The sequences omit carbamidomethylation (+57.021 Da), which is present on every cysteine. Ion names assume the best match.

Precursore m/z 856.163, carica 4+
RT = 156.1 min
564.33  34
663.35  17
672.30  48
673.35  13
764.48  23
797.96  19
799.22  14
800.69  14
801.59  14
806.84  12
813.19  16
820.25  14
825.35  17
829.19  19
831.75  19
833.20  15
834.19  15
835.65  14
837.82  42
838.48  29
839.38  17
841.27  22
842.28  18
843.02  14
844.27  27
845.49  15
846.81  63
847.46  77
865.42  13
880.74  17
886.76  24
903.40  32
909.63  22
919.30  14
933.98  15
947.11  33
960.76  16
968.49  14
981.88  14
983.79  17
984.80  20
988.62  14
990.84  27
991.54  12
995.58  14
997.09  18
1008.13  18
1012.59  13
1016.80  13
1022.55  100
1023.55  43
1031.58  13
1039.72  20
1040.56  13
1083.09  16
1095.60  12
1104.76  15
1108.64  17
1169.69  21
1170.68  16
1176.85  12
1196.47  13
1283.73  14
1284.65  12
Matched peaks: y4 564.33; b6-NH3 672.30; b6-NH3 13C 673.35; y6 764.48; y7 865.42; b17 2+ 968.49; b18 2+ 997.09; y8 1012.59; b21 2+ 1104.76; b23 2+ 1176.85
Candidate: LADQCTGLQGFLIFHSFGGGTGSGFTSLLM(ox)ER picked at isotope +1
Certainty: 35%
Other possibilities: anything else (65%)
Observed mass: 3420.623 Da (M+1 peak)

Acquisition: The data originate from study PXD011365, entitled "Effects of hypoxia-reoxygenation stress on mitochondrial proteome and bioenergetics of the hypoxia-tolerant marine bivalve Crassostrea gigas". Sampled organism(s): Magallana gigas. The sample: material: gill mitochondria; extract: phosphoprotein-enriched mitochondrial proteins. The proteins underwent trypsin digestion. Fragmentation = CID. Fragments were measured at unit resolution, so match them within 0.5 m/z.